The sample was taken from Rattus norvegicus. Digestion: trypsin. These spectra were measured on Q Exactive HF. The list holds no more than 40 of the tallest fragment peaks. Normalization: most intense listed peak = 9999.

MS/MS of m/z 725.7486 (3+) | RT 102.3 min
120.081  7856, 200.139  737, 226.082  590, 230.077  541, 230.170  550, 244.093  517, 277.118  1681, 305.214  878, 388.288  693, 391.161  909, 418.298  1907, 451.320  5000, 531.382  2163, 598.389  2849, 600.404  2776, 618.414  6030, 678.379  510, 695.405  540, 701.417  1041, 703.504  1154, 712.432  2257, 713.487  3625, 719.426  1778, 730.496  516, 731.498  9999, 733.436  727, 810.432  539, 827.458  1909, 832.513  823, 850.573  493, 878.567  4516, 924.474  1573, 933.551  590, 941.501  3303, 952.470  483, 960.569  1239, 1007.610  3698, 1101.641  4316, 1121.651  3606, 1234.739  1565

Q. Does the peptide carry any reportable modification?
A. Affirmative: a TMTpro tag on the N-terminus and a TMTpro tag on K13.

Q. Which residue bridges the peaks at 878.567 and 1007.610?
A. The gap is 129.043, which matches glutamate (E), residue mass 129.043.

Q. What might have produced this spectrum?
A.
1. [TMTpro]-LLSIFENINDNFK[TMTpro]: 0.99

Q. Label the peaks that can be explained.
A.
Imm-F 120.081
internal EN-H2O 226.082
internal ND 230.077
internal EN 244.093
internal FE 277.118
cleaved tag 305.214
internal FEN 391.161
b1+ 418.298
y1+ 451.320
b2+ 531.382
y2+ 598.389
b3-H2O+ 600.404
b3+ 618.414
y3-NH3+ 695.405
a4+ 703.504
y3+ 712.432
b4-H2O+ 713.487
b4+ 731.498
y4-NH3+ 810.432
y4+ 827.458
a5+ 850.573
b5+ 878.567
y5-NH3+ 924.474
y5+ 941.501
b6+ 1007.610
b7+ 1121.651
b8+ 1234.739

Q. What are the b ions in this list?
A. b1, b2, b3, b4, b5, b6, b7 and b8.

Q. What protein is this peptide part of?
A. Armadillo repeat-containing X-linked protein 3 (Armcx3, Q5XID7), residues 305 to 317.

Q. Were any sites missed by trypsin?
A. Zero.